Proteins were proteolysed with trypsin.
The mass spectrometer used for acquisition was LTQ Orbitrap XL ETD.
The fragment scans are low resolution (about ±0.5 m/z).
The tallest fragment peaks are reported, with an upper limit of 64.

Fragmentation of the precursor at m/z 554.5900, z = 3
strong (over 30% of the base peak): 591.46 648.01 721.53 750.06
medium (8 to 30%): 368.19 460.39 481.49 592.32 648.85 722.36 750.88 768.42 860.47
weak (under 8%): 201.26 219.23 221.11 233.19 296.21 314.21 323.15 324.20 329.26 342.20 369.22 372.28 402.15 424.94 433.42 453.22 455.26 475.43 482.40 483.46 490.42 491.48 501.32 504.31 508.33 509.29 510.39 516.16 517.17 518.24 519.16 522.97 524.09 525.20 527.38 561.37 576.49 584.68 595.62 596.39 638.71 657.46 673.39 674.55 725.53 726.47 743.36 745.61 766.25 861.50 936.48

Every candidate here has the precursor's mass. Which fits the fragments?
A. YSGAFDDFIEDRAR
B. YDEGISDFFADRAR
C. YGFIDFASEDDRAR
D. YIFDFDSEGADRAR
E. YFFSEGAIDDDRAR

C, sequence YGFIDFASEDDRAR. Matched fragment ions of the b and y series: 4 for A, 5 for B, 14 for C, 6 for D and 6 for E.

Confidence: high
What each peak is:
221.11,b_2
368.19,b_3
369.22,b_3 M+1
402.15,y_3
460.39,y_8 2+
481.49,y_12 3+ or b_4
517.17,y_4
591.46,y_10 2+
596.39,b_5
648.01,y_11 2+
721.53,y_12 2+
750.06,y_13 2+